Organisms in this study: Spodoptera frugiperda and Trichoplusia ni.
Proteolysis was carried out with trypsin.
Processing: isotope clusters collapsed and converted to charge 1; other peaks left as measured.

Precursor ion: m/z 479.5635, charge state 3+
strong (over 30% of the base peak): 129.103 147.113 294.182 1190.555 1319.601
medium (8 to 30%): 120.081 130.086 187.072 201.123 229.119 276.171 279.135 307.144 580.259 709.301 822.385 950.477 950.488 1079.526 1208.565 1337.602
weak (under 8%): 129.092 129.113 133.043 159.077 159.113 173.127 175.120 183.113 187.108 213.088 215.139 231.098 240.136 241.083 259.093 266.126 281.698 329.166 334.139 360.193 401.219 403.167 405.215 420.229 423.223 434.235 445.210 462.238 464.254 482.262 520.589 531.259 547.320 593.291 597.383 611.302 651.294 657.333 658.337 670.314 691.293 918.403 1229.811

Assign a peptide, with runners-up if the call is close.
- VEEEKLEC[+57.0215]LC[+57.0215]K - 99%

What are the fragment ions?
147.113 y1, 307.144 y2, 420.229 y3, 580.259 y4, 709.301 y5, 822.385 y6, 950.477 y7, 1079.526 y8, 1208.565 y9, 1337.602 y10, 229.119 b2, 129.103 y1-H2O, 130.086 y1-NH3, 691.293 y5-H2O, 531.259 y8-H2O++, 1190.555 y9-H2O, 1319.601 y10-H2O, 201.123 a2, 231.098 EE-CO internal, 241.083 EE-H2O internal, 259.093 EE internal, 403.167 LEC[+57.0215] internal, 133.043 imm C(cam)

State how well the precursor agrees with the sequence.
Theoretical m/z = 479.5635, thus error = 0.0 ppm.